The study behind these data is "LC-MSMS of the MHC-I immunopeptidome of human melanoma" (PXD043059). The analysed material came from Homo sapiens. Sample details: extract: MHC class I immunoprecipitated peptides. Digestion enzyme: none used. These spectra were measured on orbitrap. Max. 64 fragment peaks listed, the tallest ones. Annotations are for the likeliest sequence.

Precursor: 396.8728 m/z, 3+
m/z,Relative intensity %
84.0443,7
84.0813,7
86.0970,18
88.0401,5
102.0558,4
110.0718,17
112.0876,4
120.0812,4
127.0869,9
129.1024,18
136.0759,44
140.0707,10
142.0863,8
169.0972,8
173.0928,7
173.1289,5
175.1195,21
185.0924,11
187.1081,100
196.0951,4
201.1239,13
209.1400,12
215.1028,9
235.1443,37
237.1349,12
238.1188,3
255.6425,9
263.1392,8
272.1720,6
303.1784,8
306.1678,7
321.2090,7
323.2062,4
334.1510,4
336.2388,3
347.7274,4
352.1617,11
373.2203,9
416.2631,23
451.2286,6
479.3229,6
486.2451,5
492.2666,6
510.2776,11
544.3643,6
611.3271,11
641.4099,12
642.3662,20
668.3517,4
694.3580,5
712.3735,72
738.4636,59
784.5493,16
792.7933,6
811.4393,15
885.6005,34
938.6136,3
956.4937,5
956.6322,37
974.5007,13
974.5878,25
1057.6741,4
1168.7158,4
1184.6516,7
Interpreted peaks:
88.0401 a1
110.0718 H immonium
112.0876 R-17 immonium
136.0759 Y immonium
173.1289 VT-28 internal
175.1195 y1
187.1081 a2
201.1239 VT internal
215.1028 b2
235.1443 VY-28 internal
255.6425 y4(2+)
263.1392 VY internal
272.1720 y2
306.1678 y5(2+)
373.2203 y3
492.2666 y4-18
510.2776 y4
611.3271 y5
694.3580 y6-18
712.3735 y6
811.4393 y7
956.4937 y8-18
974.5007 y8
Proposed peptides: {"DVYVTTHTPR": "confident, 99%"}
Molecular formula: C52H81N15O17
Calculated monoisotopic mass: 1187.5935 Da
Mass error: +2.6 ppm
Explained intensity: 48%
Bonds covered: 8 of 9
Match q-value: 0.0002
Protein: E3 ubiquitin-protein ligase RNF4 (RNF4, P78317)
Organism: Homo sapiens
Observed mass: 1187.597 Da
Residues whose order the peaks leave open: D1-V2